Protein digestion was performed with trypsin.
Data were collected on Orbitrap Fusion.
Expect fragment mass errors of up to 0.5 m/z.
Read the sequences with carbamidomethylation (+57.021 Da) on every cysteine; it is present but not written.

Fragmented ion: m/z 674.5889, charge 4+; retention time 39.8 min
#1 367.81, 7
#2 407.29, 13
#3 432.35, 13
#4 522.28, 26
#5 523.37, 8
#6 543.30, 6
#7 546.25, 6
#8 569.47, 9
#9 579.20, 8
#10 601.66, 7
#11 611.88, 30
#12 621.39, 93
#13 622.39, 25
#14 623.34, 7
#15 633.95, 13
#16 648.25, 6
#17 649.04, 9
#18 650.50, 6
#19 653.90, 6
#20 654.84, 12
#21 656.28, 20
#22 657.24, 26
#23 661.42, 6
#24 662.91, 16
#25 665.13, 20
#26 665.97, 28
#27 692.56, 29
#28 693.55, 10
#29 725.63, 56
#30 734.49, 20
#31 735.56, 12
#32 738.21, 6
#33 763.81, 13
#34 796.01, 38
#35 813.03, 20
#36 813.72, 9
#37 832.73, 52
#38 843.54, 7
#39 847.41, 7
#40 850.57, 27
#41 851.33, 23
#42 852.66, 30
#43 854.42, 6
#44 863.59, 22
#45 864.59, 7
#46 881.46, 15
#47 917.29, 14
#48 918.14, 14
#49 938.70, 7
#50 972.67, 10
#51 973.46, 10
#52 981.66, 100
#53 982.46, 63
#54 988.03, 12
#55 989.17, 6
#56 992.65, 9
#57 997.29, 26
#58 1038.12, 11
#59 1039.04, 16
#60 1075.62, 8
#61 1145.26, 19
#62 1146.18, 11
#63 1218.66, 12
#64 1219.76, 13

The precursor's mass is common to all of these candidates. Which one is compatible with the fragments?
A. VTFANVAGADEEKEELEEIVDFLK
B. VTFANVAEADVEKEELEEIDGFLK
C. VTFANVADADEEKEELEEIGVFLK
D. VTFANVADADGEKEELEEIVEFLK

Option A: VTFANVAGADEEKEELEEIVDFLK. b and y ions matched: 19 for A, 11 for B, 7 for C and 6 for D.

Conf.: 0.99
Fragment annotation:
- 407.29: y3
- 522.28: y4
- 621.39: y5
- 734.49: y6
- 367.81: y6^2
- 863.59: y7
- 432.35: y7^2
- 992.65: y8
- 997.29: y17^2
- 665.13: y17^3
- 832.73: y22^3
- 1075.62: b11
- 796.01: b15^2
- 852.66: b16^2
- 917.29: b17^2
- 981.66: b18^2
- 1038.12: b19^2
- 1145.26: b21^2
- 1218.66: b22^2
- 843.54: b16-18^2
- 972.67: b18-18^2
- 523.37: y4 13C
- 622.39: y5 13C
- 735.56: y6 13C
- 864.59: y7 13C